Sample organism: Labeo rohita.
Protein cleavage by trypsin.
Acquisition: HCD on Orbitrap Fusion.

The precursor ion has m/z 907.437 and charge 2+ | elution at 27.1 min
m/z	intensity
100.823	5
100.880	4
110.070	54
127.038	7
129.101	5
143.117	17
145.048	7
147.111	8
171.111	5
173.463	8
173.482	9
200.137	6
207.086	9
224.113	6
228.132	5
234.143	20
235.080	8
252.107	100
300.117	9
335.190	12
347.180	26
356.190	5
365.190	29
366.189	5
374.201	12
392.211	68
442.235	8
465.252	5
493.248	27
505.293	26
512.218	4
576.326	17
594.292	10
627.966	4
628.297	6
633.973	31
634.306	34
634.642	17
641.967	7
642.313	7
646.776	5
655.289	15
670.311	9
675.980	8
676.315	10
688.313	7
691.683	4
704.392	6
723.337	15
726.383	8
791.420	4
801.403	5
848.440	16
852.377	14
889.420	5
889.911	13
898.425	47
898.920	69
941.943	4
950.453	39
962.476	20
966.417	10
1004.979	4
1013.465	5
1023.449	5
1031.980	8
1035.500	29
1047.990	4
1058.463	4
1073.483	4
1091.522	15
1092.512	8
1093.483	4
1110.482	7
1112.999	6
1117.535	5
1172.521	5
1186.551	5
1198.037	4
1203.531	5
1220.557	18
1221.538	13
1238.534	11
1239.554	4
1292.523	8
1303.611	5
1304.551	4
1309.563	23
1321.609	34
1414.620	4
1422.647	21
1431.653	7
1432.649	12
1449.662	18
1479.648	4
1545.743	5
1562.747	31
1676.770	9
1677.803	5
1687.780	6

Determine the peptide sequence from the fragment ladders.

Precursor (2+) at m/z 907.437: neutral mass 1812.859 Da.

Take water plus a proton (19.018) as the start and read the y series from the C-terminus:
y1 147.111: +128.093 = K
y2 234.143: +87.032 = S
y3 335.190: +101.047 = T
y4 392.211: +57.021 = G
y5 505.293: +113.082 = L/I
y6 576.326: +71.033 = A
y7 704.392: +128.066 = Q
y8 791.420: +87.028 = S
y9 848.440: +57.020 = G
y10 962.476: +114.036 = N
y11 1091.522: +129.046 = E
y12 1220.557: +129.035 = E
y13 1321.609: +101.052 = T
y14 1449.662: +128.053 = Q
y15 1562.747: +113.085 = L/I
Remaining mass between the last y ion and MH+: 251.12 = possibly H + N

b-ion series, N-terminus onward, starting at 1.007 (a proton):
b2 252.107: +251.100 = possibly H + N
b3 365.190: +113.083 = L/I
b4 493.248: +128.058 = Q
b5 594.292: +101.044 = T
b6 723.337: +129.045 = E
b7 852.377: +129.040 = E
b8 966.417: +114.040 = N
b9 1023.449: +57.032 = G
b10 1110.482: +87.033 = S
b11 1238.534: +128.052 = Q
b12 1309.563: +71.029 = A
b13 1422.647: +113.084 = L/I

From these steps alone: [gap 251.100]LQTEENGSQALGTSK. Any L could be I.

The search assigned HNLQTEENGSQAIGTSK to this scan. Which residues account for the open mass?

251.100: HN, 251.102 by calculation
Peptide mass: 1812.860 Da (calculated).

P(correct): 0.99
Peak identities: {"110.070": "immonium H", "129.101": "y(1)-H2O", "143.117": "int IG-CO", "147.111": "y(1)", "171.111": "int IG", "200.137": "int NL-CO", "224.113": "a(2)", "228.132": "int NL", "234.143": "y(2)", "235.080": "b(2)-NH3", "252.107": "b(2)", "335.190": "y(3)", "347.180": "b(3)-H2O", "356.190": "int NLQ", "365.190": "b(3)", "374.201": "y(4)-H2O", "392.211": "y(4)", "465.252": "a(4)", "493.248": "b(4)", "505.293": "y(5)", "512.218": "b(9)²⁺", "576.326": "y(6)", "594.292": "b(5)", "646.776": "b(12)-NH3²⁺", "655.289": "b(12)²⁺", "704.392": "y(7)", "723.337": "b(6)", "791.420": "y(8)", "848.440": "y(9)", "852.377": "b(7)", "898.425": "p-H2O²⁺", "898.920": "p-NH3²⁺", "962.476": "y(10)", "966.417": "b(8)", "1023.449": "b(9)", "1091.522": "y(11)", "1110.482": "b(10)", "1203.531": "y(12)-NH3", "1220.557": "y(12)", "1238.534": "b(11)", "1292.523": "b(12)-NH3", "1303.611": "y(13)-H2O", "1309.563": "b(12)", "1321.609": "y(13)", "1422.647": "b(13)", "1431.653": "y(14)-H2O", "1432.649": "y(14)-NH3", "1449.662": "y(14)", "1545.743": "y(15)-NH3", "1562.747": "y(15)"}